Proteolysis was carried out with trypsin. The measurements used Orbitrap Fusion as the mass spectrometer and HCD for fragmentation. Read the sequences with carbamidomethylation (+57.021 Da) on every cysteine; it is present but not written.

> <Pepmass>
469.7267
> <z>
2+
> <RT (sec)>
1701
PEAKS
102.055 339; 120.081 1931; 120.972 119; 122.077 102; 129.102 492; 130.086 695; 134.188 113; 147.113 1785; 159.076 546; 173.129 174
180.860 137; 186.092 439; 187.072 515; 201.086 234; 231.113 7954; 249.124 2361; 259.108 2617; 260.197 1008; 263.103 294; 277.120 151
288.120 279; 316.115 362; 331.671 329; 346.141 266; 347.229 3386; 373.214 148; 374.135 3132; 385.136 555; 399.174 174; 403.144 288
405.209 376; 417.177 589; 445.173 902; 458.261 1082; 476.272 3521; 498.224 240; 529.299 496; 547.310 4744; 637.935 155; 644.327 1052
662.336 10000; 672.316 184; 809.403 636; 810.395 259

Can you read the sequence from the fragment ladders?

In neutral form, the 2+ precursor at m/z 469.7267 has a mass of 937.439 Da.

From the C-terminus, the y series, with water plus one proton (19.018) as its origin:
y1 147.113: +128.095 = K
y2 260.197: +113.084 = L/I
y3 347.229: +87.032 = S
y4 476.272: +129.043 = E
y5 547.310: +71.038 = A
y6 662.336: +115.026 = D
y7 809.403: +147.067 = F
From the final y ion to the whole peptide (MH+): 129.04 = E

Peptide matched to the spectrum: EFDAESLK, computed mass 937.439 Da. The masses do not tell L from I, so that choice is not read from the ladders.

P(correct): 99%
Fragment matches: {"147.113": "y1", "260.197": "y2", "347.229": "y3", "476.272": "y4", "547.310": "y5", "662.336": "y6", "331.671": "y6²⁺", "809.403": "y7", "405.209": "y7²⁺", "277.120": "b2", "129.102": "y1-H2O", "130.086": "y1-NH3", "458.261": "y4-H2O", "529.299": "y5-H2O", "644.327": "y6-H2O", "259.108": "b2-H2O", "374.135": "b3-H2O", "445.173": "b4-H2O", "102.055": "a1", "249.124": "a2", "159.076": "int(DA-CO)", "187.072": "int(DA)", "201.086": "int(AE)", "263.103": "int(FD)", "288.120": "int(AES)", "316.115": "int(DAE)", "403.144": "int(DAES)", "120.081": "imm(F)"}